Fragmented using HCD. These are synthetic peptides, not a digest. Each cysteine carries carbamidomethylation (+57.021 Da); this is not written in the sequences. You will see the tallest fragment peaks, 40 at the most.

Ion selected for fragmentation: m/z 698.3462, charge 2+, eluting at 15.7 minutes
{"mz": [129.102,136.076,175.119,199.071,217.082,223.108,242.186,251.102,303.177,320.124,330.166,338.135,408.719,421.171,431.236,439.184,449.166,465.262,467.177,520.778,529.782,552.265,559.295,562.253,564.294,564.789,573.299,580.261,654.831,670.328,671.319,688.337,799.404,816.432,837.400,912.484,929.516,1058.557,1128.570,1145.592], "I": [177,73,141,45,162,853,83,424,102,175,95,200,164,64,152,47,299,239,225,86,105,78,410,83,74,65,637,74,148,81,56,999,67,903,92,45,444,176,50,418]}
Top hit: SYSELKEQQQR
How sure: confident, 99%
Modified residues: none
Calculated mass: 1394.6790 Da
Precursor mass error: -0.8 ppm
Bonds covered: 10 of 10
Precursor neutral mass: 1394.678 Da
Order not shown by the fragments: none
Identified fragments: Imm-Y = 136.076, y_1 = 175.119, int(SE-H2O) = 199.071, int(SE) = 217.082, a_2 = 223.108, int(LK) = 242.186, b_2 = 251.102, y_2 = 303.177, b_3-H2O = 320.124, int(SEL) = 330.166, b_3 = 338.135, y_6++ = 408.719, y_3 = 431.236, a_4 = 439.184, b_4-H2O = 449.166, y_7++ = 465.262, b_4 = 467.177, y_8-H2O++ = 520.778, y_8++ = 529.782, a_5 = 552.265, y_4 = 559.295, b_5-H2O = 562.253, y_9-H2O++ = 564.294, y_9-NH3++ = 564.789, y_9++ = 573.299, b_5 = 580.261, y_10++ = 654.831, y_5-H2O = 670.328, y_5 = 688.337, y_6-NH3 = 799.404, y_6 = 816.432, b_7 = 837.400, y_7-NH3 = 912.484, y_7 = 929.516, y_8 = 1058.557, y_9-NH3 = 1128.570, y_9 = 1145.592